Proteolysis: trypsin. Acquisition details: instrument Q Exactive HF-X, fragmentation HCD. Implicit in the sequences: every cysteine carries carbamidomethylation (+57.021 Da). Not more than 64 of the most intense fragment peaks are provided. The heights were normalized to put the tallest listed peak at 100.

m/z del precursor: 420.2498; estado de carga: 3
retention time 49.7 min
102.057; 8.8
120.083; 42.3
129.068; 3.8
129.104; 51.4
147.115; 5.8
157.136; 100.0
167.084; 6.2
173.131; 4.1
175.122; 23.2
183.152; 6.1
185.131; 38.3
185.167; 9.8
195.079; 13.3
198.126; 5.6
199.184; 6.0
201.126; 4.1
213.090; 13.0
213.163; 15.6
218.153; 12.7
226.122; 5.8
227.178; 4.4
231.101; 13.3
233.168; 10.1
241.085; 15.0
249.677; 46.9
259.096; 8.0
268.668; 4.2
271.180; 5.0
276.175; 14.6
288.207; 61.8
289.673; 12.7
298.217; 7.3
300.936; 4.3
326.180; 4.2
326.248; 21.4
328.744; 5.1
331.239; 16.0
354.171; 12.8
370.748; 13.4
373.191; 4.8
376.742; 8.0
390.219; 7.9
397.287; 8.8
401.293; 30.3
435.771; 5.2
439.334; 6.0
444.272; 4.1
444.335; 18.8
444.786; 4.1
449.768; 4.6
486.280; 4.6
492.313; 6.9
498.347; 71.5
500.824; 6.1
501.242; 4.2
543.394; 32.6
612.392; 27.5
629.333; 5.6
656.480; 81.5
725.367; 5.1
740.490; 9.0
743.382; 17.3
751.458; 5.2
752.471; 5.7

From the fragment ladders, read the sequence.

The 3+ precursor at m/z 420.2498 corresponds to a neutral mass of 1257.728 Da.

Series: y; read from: C-terminus; start: water plus a proton (19.018):
y1 175.122: +156.104 = R
y2 288.207: +113.085 = L/I
y3 401.293: +113.086 = L/I
y4 498.347: +97.054 = P
y5 612.392: +114.045 = N
y6 740.490: +128.098 = K
Remaining mass between the last y ion and MH+: 518.24 = a gap that this step does not resolve

Sequence with mass gaps: <gap 518.24>KNPLLR. Read L as L or I.

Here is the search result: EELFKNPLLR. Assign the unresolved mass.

Gap 518.24 -> EELF (518.238)
Whole peptide: calculated 1257.708 Da, measured 1257.728.

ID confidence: 0.99
Explained peaks:
102.06: a1
120.08: imm. F
175.12: y1
199.18: int. LL-CO
227.18: int. LL
231.10: a2
241.09: b2-H2O
249.68: y4++
259.10: b2
271.18: y2-NH3
276.18: int. FK
288.21: y2
354.17: b3-H2O
370.75: y6++
390.22: int. FKN
401.29: y3
435.77: y7-NH3++
492.31: y8-NH3++
498.35: y4
500.82: y8++
501.24: b4-H2O
612.39: y5
629.33: b5-H2O
740.49: y6
743.38: b6-H2O
Probably co-isolated: AIIVIIAK [z=2] - y1 147.12, b2 185.13, y2 218.15, b3 298.22, y3 331.24, b4 397.29, y5 543.39, y6 656.48